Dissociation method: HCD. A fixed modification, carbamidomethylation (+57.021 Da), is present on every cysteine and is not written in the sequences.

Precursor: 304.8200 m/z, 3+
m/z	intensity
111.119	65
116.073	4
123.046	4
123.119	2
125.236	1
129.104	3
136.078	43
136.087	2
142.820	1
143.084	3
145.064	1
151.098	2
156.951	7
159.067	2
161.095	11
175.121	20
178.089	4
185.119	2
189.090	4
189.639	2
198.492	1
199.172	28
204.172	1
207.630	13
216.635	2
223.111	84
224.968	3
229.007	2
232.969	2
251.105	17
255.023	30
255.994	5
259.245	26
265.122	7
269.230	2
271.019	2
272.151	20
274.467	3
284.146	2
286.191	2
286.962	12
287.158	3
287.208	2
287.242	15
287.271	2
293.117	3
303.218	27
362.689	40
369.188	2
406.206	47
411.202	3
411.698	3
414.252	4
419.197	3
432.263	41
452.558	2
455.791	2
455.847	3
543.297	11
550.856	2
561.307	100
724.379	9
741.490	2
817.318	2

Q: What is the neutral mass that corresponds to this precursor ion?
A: A neutral mass of 911.438 Da follows from (m/z − 1.00728) × 3.

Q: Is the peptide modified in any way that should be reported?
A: No, none to report.

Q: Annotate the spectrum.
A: 175.121 is y1; 303.218 is y2; 432.263 is y3; 216.635 is y3 2+; 561.307 is y4; 724.379 is y5; 362.689 is y5 2+; 406.206 is y6 2+; 189.090 is b2; 286.191 is y2-NH3; 414.252 is y3-H2O; 207.630 is y3-H2O 2+; 543.297 is y4-H2O; 272.151 is y4-H2O 2+; 161.095 is a2; 223.111 is internal SY-CO; 251.105 is internal SY; 265.122 is internal YE-CO; 293.117 is internal YE; 136.078 is imm. Y

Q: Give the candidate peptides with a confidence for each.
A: TSYEEKR
Assignment confidence: very strong

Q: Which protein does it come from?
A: Glutathione S-transferase Mu 3 (GSTM3, P21266), residues 30 to 36.

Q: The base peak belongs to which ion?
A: At m/z 561.307 the ion is y4, which denotes the last 4 residues (EEKR), charge 1+.

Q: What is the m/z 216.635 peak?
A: The ion at m/z 216.635 is y3 2+, corresponding to the last 3 residues (EKR), charge 2+.